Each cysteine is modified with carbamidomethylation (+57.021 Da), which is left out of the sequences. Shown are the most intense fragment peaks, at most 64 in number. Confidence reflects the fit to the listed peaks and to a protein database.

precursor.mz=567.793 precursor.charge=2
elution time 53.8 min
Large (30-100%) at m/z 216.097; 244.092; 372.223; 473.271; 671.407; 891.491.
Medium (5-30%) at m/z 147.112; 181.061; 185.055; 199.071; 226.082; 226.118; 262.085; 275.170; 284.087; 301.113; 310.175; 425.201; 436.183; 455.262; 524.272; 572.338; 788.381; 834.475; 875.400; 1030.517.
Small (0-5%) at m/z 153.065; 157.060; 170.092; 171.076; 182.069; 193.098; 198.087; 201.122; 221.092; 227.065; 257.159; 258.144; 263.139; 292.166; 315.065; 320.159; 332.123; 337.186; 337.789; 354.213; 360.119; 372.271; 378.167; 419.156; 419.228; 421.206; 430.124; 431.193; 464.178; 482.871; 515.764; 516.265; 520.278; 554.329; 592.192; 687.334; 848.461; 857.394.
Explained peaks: 147.112 is y1, 193.098 is internal GY-CO, 201.122 is internal VT, 216.097 is a2, 221.092 is internal GY, 226.082 is b2-H2O, 226.118 is internal PQ, 227.065 is b2-NH3, 244.092 is b2, 257.159 is y2-H2O, 258.144 is y2-NH3, 263.139 is internal YV, 275.170 is y2, 284.087 is b3-NH3, 301.113 is b3, 320.159 is internal GYV, 354.213 is y3-H2O, 372.223 is y3, 419.228 is internal GYVV, 436.183 is a4, 455.262 is y4-H2O, 464.178 is b4, 473.271 is y4, 554.329 is y5-H2O, 572.338 is y5, 671.407 is y6, 834.475 is y7, 891.491 is y8
Ranking:
1. NEGYVVTPQK, 99%
Theoretical neutral mass: 1133.5717 Da; Cleavages seen: 8 of 9; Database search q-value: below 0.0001; Taxon: Bdellovibrio bacteriovorus; Precursor neutral mass: 1133.571 Da

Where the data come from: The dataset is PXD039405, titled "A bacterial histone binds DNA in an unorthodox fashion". For digestion, trypsin was used. Fragmentation = HCD.